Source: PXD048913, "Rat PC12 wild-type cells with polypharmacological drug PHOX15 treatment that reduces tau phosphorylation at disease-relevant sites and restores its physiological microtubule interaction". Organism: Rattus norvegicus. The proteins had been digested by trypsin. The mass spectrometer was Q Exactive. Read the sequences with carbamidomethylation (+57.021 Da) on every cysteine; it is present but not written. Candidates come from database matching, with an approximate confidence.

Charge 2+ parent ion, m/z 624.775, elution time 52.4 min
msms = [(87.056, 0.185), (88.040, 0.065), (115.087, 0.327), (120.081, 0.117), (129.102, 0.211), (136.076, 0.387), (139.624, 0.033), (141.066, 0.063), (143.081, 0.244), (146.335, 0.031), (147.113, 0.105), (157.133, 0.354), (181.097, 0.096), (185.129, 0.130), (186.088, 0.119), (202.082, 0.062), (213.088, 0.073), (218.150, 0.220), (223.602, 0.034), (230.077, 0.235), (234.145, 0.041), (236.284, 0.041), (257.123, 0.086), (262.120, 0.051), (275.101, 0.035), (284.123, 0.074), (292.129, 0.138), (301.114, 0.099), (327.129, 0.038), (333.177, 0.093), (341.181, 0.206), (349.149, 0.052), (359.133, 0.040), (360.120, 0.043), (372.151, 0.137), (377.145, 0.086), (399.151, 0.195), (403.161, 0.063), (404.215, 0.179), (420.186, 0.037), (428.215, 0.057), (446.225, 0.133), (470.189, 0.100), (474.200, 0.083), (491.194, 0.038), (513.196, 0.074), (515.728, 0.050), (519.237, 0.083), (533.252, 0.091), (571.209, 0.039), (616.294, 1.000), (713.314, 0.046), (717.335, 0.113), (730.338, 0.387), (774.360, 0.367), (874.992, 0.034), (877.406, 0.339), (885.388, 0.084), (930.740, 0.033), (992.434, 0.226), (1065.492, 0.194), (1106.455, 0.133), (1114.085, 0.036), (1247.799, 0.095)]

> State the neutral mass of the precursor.
It comes to 1247.535 Da, via (m/z − 1.00728) × 2.

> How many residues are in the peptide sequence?
Residues: 12.

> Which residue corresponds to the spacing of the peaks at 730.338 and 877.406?
The spacing of 147.068 matches phenylalanine (F), whose residue mass is 147.068.

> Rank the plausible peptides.
1. AANDFNPDADAK: 0.90

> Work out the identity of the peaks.
147.113 (y1) | 218.150 (y2) | 333.177 (y3) | 404.215 (y4) | 519.237 (y5) | 616.294 (y6) | 730.338 (y7) | 877.406 (y8) | 992.434 (y9) | 143.081 (b2) | 257.123 (b3) | 372.151 (b4) | 129.102 (y1-H2O) | 713.314 (y7-NH3) | 115.087 (a2) | 186.088 (AN internal) | 202.082 (ND-CO internal) | 213.088 (PD internal) | 230.077 (ND internal) | 262.120 (FN internal) | 284.123 (PDA internal) | 301.114 (AND internal) | 327.129 (NPD internal) | 377.145 (NDF internal) | 399.151 (PDAD internal) | 470.189 (PDADA internal) | 474.200 (DFNP internal) | 87.056 (imm(N)) | 88.040 (imm(D)) | 120.081 (imm(F))

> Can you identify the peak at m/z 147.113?
The peak at m/z 147.113 is y1: the last residue (K), charge 1+.

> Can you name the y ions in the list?
y1, y2, y3, y4, y5, y6, y7, y8 and y9.

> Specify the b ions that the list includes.
b2, b3 and b4.

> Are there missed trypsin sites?
No.